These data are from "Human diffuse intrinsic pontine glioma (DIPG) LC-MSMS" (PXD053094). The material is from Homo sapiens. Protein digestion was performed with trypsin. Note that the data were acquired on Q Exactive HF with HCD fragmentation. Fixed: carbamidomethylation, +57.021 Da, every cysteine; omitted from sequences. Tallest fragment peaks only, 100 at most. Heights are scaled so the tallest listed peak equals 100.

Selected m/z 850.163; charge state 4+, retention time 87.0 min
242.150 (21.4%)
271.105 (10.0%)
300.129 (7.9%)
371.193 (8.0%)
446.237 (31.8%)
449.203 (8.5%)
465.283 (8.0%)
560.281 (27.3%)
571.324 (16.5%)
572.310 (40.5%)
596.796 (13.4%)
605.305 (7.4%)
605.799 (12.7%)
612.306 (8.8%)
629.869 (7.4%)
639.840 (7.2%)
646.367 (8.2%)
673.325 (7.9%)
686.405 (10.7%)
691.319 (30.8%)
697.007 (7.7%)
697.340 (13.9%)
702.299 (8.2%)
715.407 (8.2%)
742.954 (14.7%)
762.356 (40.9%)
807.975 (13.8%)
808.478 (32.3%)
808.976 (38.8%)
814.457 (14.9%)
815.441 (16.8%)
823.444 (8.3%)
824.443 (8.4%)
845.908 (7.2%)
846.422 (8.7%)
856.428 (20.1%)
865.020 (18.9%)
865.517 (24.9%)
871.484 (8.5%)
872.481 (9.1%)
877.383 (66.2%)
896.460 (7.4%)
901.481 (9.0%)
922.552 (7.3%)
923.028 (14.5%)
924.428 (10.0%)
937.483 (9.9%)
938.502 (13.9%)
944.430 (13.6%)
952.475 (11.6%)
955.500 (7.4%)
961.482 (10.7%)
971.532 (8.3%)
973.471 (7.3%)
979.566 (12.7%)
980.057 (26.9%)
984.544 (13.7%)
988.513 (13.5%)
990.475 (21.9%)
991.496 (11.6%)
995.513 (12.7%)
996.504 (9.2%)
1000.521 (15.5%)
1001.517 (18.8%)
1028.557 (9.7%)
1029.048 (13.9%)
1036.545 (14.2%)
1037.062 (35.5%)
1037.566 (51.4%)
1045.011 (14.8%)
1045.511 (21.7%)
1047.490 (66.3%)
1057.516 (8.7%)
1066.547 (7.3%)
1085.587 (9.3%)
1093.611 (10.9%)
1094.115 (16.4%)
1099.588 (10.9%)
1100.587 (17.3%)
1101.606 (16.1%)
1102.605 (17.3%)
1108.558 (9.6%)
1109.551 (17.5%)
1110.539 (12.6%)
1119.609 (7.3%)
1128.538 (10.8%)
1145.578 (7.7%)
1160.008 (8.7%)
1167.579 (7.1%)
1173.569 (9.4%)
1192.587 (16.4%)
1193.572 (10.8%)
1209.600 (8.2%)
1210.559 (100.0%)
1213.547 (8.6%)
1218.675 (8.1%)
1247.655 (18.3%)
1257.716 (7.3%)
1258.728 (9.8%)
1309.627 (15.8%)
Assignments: 446.237 [y4] | 560.281 [y5 +N] | 691.319 [y6 +M] | 762.356 [y7 +A] | 877.383 [y8 +D] | 990.475 [y9 +I] | 1047.490 [y10 +G] | 1210.559 [y11 +Y] | 1309.627 [y12 +V] | 242.150 [b2 +LQ] | 371.193 [b3 +E] | 702.299 [b6 +ESD] | 944.430 [b8 +LE] | 1057.516 [b9 +L] | 1128.538 [b10 +A] | 845.908 [b15²⁺] | 952.475 [b17²⁺ +VN] | 1045.011 [b19²⁺ +NA] | 1110.539 [b10-H2O] | 1167.579 [b21-NH3²⁺] | 300.129 [int(NNA)] | 449.203 [int(YGID)] | 1045.511 [b19²⁺ isotope]
Sequences that fit:
1. LQEESDLELAKETFGVNNAVYGIDAMNPSSR - 99%
Chemical formula: C145H229N39O53S
Calculated monoisotopic mass: 3396.6144 Da
Intensity explained: 35%
Backbone bonds with an ion: 17 of 30
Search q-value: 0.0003
Protein match: Eukaryotic translation initiation factor 3 subunit J (EIF3J, O75822)
Residues: 123-153
Measured neutral mass: 3396.623 Da
Order taken from the database: L1-Q2, E4-D6, L7-E8, K11-G15, V16-N17, N18-A19, P28-R31